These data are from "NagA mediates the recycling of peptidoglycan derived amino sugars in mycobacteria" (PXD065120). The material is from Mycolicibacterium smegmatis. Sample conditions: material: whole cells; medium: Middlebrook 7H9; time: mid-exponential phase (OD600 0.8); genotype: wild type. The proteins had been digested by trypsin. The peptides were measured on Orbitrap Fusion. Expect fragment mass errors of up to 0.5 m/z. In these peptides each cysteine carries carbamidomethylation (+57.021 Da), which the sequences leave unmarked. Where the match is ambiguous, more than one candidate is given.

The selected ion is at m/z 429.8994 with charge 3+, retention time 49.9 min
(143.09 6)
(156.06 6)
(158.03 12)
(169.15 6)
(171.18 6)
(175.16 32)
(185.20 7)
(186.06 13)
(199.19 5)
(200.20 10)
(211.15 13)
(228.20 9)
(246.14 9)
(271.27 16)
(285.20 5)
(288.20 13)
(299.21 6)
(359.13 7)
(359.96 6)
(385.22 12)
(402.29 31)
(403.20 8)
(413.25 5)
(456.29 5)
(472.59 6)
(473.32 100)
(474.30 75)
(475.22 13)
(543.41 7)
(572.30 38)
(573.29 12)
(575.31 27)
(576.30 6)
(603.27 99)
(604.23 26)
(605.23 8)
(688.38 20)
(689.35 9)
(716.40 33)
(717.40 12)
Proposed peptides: {"ARMDELVANLR": "99%"}
PTMs: none; Error: -0.1 ppm; Source protein: PgPepO oligopeptidase Metallo peptidase MEROPS family M13 (MSMEI_0227, I7FCS2); Neutral mass: 1286.676 Da; Stretches of unproven order: A1-R2, D4-E5
Ions assigned:
175.16 y1
288.20 y2
402.29 y3
473.32 y4
572.30 y5
228.20 b2
359.13 b3
603.27 b5
716.40 b6
158.03 y1-NH3
271.27 y2-NH3
385.22 y3-NH3
211.15 b2-NH3
200.20 a2
403.20 y3 isotope
573.29 y5 isotope
604.23 b5 isotope
717.40 b6 isotope